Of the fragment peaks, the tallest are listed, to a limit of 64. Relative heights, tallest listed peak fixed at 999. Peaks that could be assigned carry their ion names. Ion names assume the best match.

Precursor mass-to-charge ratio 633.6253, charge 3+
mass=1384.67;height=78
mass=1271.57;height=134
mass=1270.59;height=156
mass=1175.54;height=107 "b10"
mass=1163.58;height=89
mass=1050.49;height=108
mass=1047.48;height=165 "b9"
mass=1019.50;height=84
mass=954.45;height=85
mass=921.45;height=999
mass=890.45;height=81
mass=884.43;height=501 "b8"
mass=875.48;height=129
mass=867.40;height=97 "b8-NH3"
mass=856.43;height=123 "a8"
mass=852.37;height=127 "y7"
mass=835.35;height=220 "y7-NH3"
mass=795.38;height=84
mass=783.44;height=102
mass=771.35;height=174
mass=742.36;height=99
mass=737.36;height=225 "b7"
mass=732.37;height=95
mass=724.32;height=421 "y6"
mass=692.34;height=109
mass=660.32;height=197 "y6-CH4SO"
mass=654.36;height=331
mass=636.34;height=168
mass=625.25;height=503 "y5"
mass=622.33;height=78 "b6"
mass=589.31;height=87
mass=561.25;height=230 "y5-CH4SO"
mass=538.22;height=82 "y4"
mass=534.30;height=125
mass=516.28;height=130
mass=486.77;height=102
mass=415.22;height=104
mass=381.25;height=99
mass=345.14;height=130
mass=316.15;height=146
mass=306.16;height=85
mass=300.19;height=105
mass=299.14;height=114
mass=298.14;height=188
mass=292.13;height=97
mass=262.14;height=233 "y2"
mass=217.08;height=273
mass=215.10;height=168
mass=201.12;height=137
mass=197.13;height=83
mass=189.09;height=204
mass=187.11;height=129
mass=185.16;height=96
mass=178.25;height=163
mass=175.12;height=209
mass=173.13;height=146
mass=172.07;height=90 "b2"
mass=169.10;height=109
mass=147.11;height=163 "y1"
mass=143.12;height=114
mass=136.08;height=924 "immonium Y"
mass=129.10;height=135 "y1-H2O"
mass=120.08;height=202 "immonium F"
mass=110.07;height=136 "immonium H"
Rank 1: GNLTHVDFYQVSM[Oxidation]EDK 99%
Formula: C82H123N21O29S
Mass error: +1.3 ppm
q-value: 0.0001
Precursor neutral mass: 1897.854 Da

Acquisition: Organism of origin: Moorella thermoacetica ATCC 39073. Experimental condition: strain: ATCC 39073. Proteins were cut into peptides with trypsin. Precursors were fragmented using HCD; instrument: Orbitrap Fusion Lumos.